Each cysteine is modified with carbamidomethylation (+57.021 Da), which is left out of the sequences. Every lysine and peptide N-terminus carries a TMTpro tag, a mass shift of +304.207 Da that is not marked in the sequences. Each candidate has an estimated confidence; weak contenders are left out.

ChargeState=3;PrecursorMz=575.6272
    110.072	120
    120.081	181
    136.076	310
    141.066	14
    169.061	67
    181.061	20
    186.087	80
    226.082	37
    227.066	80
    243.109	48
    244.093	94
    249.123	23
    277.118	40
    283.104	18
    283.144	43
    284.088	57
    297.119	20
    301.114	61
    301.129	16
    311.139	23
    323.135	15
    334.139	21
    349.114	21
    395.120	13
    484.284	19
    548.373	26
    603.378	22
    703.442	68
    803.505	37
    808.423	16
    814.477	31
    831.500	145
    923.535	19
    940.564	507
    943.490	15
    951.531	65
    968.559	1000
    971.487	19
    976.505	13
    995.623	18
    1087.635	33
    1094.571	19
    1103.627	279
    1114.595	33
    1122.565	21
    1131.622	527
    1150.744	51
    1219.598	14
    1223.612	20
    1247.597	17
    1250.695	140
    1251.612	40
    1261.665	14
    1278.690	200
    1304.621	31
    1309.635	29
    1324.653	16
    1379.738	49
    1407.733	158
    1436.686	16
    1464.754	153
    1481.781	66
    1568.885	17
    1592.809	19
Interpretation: RIEQHYFEGQN
Match probability: 99%
Other candidates: none close
Modifications: only the fixed ones
Molecular formula: C70[13C]7H114N20[15N]2O23
Theoretical neutral mass: 1723.8603 Da
Mass error: -0.3 ppm
Matched intensity: 83%
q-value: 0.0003
Residues the ladder does not order: R1-E3
Explained peaks:
110.072	imm. H
120.081	imm. F
136.076	imm. Y
186.087	int. GQ
243.109	y2-H2O
244.093	y2-NH3
249.123	int. FE-CO
277.118	int. FE
283.144	int. YF-CO
301.114	y3-NH3
301.129	int. HY
311.139	int. YF
334.139	int. FEG
703.442	b3
803.505	a4
814.477	b4-NH3
831.500	b4
940.564	a5
951.531	b5-NH3
968.559	b5
1103.627	a6
1114.595	b6-NH3
1131.622	b6
1250.695	a7
1261.665	b7-NH3
1278.690	b7
1379.738	a8
1407.733	b8
1464.754	b9
1592.809	b10

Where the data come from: Biological source: Python bivittatus. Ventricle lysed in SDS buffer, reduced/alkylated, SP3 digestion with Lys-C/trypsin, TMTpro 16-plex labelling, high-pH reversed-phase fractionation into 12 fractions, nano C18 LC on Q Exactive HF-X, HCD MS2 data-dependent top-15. The protease here was trypsin. Which instrument? Q Exactive HF-X. Where isotope peaks gave a fragment's charge, it was converted to its singly charged m/z.